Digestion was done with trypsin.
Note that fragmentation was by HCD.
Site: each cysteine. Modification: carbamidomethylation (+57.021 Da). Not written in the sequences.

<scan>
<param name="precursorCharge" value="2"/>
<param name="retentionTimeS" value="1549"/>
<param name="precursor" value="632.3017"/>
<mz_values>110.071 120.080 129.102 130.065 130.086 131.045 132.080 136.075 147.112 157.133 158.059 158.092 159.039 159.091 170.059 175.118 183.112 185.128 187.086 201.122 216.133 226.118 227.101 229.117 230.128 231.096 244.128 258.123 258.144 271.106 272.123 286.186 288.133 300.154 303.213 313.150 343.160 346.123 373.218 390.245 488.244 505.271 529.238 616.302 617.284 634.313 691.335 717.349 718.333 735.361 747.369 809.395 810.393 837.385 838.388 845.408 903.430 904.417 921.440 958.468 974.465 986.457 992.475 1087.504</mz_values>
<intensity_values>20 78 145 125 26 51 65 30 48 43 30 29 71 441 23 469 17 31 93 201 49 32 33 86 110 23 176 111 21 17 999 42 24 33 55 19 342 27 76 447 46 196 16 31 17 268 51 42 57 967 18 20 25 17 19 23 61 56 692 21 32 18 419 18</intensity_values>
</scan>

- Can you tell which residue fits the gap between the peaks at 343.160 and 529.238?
  Between the peaks lies a gap of 186.078, matching tryptophan (W), for which the residue mass is 186.079.

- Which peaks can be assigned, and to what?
  a1 = 131.045, int IA-CO = 157.133, y1-NH3 = 158.092, b1 = 159.039, imm(W) = 159.091, y1 = 175.118, int IA = 185.128, int SK = 216.133, int AW-CO = 230.128, int TE = 231.096, a2 = 244.128, int AW = 258.123, b2 = 272.123, y2-NH3 = 286.186, int WT = 288.133, y2 = 303.213, b3 = 343.160, int TED = 346.123, y3-NH3 = 373.218, y3 = 390.245, y4-NH3 = 488.244, y4 = 505.271, b4 = 529.238, y5-H2O = 616.302, y5-NH3 = 617.284, y5 = 634.313, y6-H2O = 717.349, y6-NH3 = 718.333, y6 = 735.361, y7-H2O = 903.430, y7-NH3 = 904.417, y7 = 921.440, y8-H2O = 974.465, y8 = 992.475

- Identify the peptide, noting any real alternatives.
  - (carb)-DIAWTEDSKR	99%

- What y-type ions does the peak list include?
  y1, y2, y3, y4, y5, y6, y7 and y8.

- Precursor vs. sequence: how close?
  The theoretical m/z is 632.3018, which gives an error of -0.2 ppm.